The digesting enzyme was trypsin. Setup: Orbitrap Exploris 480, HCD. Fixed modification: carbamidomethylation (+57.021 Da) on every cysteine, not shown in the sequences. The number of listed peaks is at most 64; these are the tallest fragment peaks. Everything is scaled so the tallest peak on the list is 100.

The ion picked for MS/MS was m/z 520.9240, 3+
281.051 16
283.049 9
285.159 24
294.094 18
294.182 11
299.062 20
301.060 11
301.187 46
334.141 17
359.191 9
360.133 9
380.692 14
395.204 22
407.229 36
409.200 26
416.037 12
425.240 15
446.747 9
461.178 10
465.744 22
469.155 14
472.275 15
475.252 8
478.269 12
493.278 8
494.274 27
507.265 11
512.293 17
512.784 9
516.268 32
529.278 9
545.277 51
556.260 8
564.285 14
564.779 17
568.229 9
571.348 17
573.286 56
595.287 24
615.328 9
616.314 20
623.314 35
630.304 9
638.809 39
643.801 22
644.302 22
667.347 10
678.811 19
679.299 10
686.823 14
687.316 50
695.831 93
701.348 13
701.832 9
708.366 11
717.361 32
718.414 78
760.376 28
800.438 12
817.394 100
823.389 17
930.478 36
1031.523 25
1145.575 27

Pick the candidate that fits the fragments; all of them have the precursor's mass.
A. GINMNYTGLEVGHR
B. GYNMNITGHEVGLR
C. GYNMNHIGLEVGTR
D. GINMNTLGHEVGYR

D, namely GINMNTLGHEVGYR. b and y ions with a match: 7 for A, 0 for B, 0 for C and 16 for D.

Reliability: 99%
Ions assigned: 817.394: y7; 695.831: y12++; 573.286: y10++; 687.316: y12-NH3++; 638.809: y11++; 930.478: y8; 623.314: y5; 516.268: y9++; 760.376: y6; 1145.575: y10; 494.274: y4; 409.200: y7++; 1031.523: y9; 285.159: b3; 395.204: y3; 465.744: y8++; 564.779: y10-NH3++; 380.692: y6++; 564.285: y10-H2O++; 686.823: y12-H2O++; 507.265: y9-H2O++; 461.178: int. NMNT; 630.304: y11-NH3++; 360.133: int. NMN